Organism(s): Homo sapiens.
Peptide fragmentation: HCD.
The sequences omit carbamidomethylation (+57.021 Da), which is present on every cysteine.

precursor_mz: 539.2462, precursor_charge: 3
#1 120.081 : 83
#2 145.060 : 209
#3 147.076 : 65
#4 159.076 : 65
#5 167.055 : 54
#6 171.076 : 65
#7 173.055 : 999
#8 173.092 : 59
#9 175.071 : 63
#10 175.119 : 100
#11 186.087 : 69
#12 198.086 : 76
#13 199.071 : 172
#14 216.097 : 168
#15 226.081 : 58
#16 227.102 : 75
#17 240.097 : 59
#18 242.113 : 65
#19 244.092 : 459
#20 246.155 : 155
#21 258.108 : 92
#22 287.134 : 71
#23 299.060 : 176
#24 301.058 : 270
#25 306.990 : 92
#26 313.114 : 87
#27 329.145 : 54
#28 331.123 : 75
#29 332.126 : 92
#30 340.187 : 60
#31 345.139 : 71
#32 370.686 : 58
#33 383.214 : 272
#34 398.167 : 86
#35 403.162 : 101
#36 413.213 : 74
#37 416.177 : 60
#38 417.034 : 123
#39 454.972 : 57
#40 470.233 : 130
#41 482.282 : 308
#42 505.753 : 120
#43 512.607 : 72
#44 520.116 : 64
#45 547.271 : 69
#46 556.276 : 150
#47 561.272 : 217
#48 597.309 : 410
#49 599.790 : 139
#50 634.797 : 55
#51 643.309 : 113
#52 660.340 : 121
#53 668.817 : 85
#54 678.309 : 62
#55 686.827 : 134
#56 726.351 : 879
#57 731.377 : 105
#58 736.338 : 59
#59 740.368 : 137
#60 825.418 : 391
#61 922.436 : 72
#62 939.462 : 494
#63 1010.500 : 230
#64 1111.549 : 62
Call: DGASSSTANVEDVHAR [very high, 99%]
Modifications: none | Formula: C63H102N22O28 | Monoisotopic mass: 1614.7234 Da | Bond coverage: 14 of 15 | Source protein: 17S U2 SnRNP complex component HTATSF1 (HTATSF1, O43719) | Protein positions: 80-95 | Observed mass: 1614.717 Da | Stretches of unproven order: D1-G2
Peak labels: 145.060 is a(2), 147.076 is internal SS-CO, 159.076 is internal AS, 173.055 is b(2), 173.092 is internal TA, 175.071 is internal SS, 175.119 is y(1), 186.087 is internal AN, 216.097 is a(3), 226.081 is b(3)-H2O, 244.092 is b(3), 246.155 is y(2), 287.134 is internal TAN, 313.114 is b(4)-H2O, 331.123 is b(4), 383.214 is y(3), 413.213 is y(7)^2+, 470.233 is y(8)^2+, 482.282 is y(4), 505.753 is y(9)^2+, 547.271 is y(10)-H2O^2+, 556.276 is y(10)^2+, 597.309 is y(5), 599.790 is y(11)^2+, 634.797 is y(12)-NH3^2+, 643.309 is y(12)^2+, 678.309 is y(13)-NH3^2+, 686.827 is y(13)^2+, 726.351 is y(6), 825.418 is y(7), 922.436 is y(8)-NH3, 939.462 is y(8), 1010.500 is y(9), 1111.549 is y(10)